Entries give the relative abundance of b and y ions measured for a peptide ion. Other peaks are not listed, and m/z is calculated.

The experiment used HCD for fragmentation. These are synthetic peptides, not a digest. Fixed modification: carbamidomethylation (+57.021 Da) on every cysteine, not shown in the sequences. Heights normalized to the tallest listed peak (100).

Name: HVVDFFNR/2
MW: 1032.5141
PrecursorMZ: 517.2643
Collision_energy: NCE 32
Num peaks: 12
175.119 6 y1
226.119 2 b4^2
237.135 47 b2
289.162 1 y2
336.203 4 b3
436.230 3 y3
451.230 3 b4
583.299 38 y4
598.298 2 b5
698.326 20 y5
797.394 100 y6
896.462 42 y7

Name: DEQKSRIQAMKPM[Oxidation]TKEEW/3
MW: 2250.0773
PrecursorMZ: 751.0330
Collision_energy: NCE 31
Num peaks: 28
205.097 57 y1
245.077 29 b2
334.140 14 y2
373.135 21 b3
468.710 36 y7^2
493.257 14 b8^2
528.775 29 b9^2
532.758 14 y8^2
591.277 14 y4
594.296 29 b10^2
658.343 100 b11^2
692.325 14 y5
744.363 14 b6
780.387 14 b13^2
830.911 7 b14^2
857.448 7 b7
875.934 29 y14^2
894.958 43 b15^2
936.413 93 y7
939.982 43 y15^2
959.480 21 b16^2
985.506 21 b8
1004.011 21 y16^2
1024.001 36 b17^2
1056.543 14 b9
1064.508 14 y8
1187.584 36 b10
1315.679 36 b11

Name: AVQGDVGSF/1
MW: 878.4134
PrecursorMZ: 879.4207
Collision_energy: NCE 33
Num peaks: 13
166.086 20 y1
171.113 44 b2
253.118 21 y2
299.171 61 b3
310.140 17 y3
356.193 18 b4
409.208 11 y4
471.220 100 b5
570.288 19 b6
581.257 5 y6
627.310 8 b7
709.315 11 y7
714.342 6 b8

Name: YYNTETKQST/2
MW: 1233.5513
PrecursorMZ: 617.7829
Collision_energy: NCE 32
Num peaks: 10
120.066 33 y1
207.098 30 y2
327.134 73 b2
441.177 15 b3
463.251 33 y4
564.299 55 y5
693.341 36 y6
794.389 39 y7
908.432 100 y8
1071.495 24 y9

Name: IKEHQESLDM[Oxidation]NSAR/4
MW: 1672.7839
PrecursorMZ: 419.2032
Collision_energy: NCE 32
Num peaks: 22
175.119 77 y1
242.186 7 b2
246.156 98 y2
254.648 4 b4^2
318.677 6 b5^2
333.188 100 y3
371.229 4 b3
383.198 11 b6^2
426.714 52 b7^2
447.231 94 y4
483.256 38 b8^2
508.288 17 b4
540.770 70 b9^2
614.287 5 b10^2
636.346 7 b5
652.288 8 y11^2
709.293 3 y6
765.389 7 b6
852.421 19 b7
965.505 6 b8
1080.532 5 b9
1227.567 2 b10

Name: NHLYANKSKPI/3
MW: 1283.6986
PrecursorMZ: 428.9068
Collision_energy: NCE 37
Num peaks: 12
132.102 2 y1
229.155 100 y2
252.109 73 b2
357.250 7 y3
365.193 52 b3
444.282 6 y4
460.764 2 y8^2
528.257 14 b4
572.377 8 y5
599.294 6 b5
713.337 2 b6
757.457 2 y7